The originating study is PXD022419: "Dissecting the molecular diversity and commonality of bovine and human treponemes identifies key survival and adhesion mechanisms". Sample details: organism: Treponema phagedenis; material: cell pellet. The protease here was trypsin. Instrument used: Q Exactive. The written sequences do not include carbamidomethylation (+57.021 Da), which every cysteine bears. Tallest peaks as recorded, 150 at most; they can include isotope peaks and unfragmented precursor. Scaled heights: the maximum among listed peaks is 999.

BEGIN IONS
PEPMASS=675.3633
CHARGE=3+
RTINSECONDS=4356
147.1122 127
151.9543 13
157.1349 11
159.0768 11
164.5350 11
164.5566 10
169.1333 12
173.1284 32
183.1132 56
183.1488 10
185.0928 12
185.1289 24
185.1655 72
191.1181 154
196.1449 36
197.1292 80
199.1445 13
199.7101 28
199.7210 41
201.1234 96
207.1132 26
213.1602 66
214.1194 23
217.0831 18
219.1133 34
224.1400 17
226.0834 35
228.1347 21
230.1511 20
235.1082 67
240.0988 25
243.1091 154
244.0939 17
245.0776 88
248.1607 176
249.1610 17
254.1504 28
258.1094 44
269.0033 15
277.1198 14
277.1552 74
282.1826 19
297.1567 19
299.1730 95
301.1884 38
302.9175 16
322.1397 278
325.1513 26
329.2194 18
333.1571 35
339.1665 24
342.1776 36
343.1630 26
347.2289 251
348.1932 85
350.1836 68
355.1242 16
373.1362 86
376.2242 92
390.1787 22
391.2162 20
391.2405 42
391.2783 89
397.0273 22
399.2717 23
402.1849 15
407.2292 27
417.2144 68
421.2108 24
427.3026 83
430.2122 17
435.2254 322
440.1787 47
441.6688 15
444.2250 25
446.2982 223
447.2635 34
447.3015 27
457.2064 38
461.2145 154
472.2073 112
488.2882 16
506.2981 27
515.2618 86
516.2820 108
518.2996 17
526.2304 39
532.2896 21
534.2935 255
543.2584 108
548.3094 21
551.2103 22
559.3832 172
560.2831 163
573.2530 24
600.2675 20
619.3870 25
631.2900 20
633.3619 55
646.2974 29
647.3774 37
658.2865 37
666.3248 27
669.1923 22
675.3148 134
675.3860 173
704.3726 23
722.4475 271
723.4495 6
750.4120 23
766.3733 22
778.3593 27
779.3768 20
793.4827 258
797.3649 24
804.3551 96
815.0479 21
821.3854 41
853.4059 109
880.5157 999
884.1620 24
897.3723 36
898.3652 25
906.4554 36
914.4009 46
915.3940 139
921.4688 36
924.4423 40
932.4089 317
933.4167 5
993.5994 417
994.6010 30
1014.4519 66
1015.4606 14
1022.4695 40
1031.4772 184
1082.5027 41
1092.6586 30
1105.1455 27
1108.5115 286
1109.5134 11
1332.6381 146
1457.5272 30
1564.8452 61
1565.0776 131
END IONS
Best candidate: AFNQVDEQVISAYLVVTK
Confidence in the match: 99%
Mass error: +2.7 ppm
Cleavages seen: 15 of 17
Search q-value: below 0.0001
Neutral mass: 2023.068 Da
Ions assigned:
y8: 880.52
y9: 993.60
int. ISAY: 435.23
b8: 932.41
int. SAY: 322.14
y6: 722.45
y7: 793.48
y3: 347.23
y4: 446.30
b9: 1031.48
y2: 248.16
y5: 559.38
b5: 560.28
int. NQ: 243.11
b4: 461.21
a2: 191.12
b8-NH3: 915.39
y1: 147.11
int. QVDE: 472.21
b5-NH3: 543.26
int. IS: 201.12
b7: 804.36
int. YLV: 376.22
int. DE: 245.08
int. DEQ: 373.14
int. AYL: 348.19
int. YL: 277.16
int. VI-CO: 185.17
int. AY: 235.11
int. VI: 213.16
b9-NH3: 1014.45
int. IS-H2O: 183.11
b8-H2O: 914.40
int. EQ: 258.11
int. NQVD: 457.21
b6-NH3: 658.29
int. NQV: 342.18
b3: 333.16
int. AYLV: 447.26
b2: 219.11
int. IS-CO: 173.13
y9 isotope: 994.60
y10: 1092.66
y4 isotope: 447.30
int. AY-CO: 207.11
int. QVD: 343.16
int. EQ-H2O: 240.10
int. FNQ: 390.18
a5: 532.29
int. QV: 228.13
y2-H2O: 230.15
y3-H2O: 329.22
int. DE-CO: 217.08
int. YL-CO: 249.16
int. DEQ-H2O: 355.12
b9-NH3 isotope: 1015.46
int. VV: 199.14
int. SA: 159.08
y6 isotope: 723.45
b8 isotope: 933.42